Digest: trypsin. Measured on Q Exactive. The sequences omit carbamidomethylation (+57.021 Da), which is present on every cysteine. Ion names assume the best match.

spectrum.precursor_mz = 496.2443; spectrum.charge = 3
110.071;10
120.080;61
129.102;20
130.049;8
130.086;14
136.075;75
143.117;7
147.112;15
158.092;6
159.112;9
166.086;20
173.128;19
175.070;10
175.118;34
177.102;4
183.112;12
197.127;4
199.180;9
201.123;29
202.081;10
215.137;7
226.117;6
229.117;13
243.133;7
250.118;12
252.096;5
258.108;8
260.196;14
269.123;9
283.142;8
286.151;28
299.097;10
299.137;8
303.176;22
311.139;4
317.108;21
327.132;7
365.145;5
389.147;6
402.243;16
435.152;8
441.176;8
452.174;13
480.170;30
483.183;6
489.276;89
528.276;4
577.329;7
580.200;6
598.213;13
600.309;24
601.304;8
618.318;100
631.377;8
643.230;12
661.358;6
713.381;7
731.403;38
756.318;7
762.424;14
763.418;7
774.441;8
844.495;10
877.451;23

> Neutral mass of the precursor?
Using (m/z − 1.00728) × 3, the mass is 1485.711 Da.

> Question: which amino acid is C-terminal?
Arginine, R.

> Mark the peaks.
618.318 → y5
489.276 → y4
136.075 → Y immonium
731.403 → y6
175.118 → y1
480.170 → b4
286.151 → y2-NH3
600.309 → y5-H2O
303.176 → y2
317.108 → b3
402.243 → y3
452.174 → a4
643.230 → b5
175.070 → a2
299.097 → b3-H2O
202.081 → int. SN
441.176 → int. NYY
299.137 → int. YY-CO
327.132 → int. YY
243.133 → int. LE
215.137 → int. LE-CO
756.318 → b6
158.092 → y1-NH3
365.145 → int. SNY

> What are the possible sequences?
DSNYYLLESVQR
How sure: almost certain, 99%

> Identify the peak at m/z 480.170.
You are looking at b4 at m/z 480.170, which corresponds to the first 4 residues (DSNY), charge 1+.

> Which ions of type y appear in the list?
y1, y2, y3, y4, y5 and y6.

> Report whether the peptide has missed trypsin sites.
Count: 0.